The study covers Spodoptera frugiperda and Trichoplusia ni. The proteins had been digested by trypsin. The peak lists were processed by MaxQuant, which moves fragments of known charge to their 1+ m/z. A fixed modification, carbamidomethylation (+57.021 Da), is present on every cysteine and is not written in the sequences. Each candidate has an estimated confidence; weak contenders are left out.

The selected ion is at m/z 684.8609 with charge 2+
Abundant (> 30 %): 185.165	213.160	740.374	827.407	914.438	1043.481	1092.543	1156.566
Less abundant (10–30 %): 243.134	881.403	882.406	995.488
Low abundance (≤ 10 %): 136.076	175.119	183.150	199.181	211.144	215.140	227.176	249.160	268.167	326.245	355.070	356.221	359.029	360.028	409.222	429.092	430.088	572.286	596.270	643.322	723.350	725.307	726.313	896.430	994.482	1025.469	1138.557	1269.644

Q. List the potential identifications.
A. VLLESSPAYSFR
Certainty: high

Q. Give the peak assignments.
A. immonium Y at 136.08 | y1+ at 175.12 | a2+ at 185.17 | LL-CO internal at 199.18 | b2+ at 213.16 | LE-CO internal at 215.14 | LL internal at 227.18 | LE internal at 243.13 | b3+ at 326.25 | LLE internal at 356.22 | y3+ at 409.22 | y4+ at 572.29 | y5+ at 643.32 | y6-NH3+ at 723.35 | y6+ at 740.37 | y7+ at 827.41 | y8-H2O+ at 896.43 | y8+ at 914.44 | y9-H2O+ at 1025.47 | y9+ at 1043.48 | y10-H2O+ at 1138.56 | y10+ at 1156.57 | y11+ at 1269.64

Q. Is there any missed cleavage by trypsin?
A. No.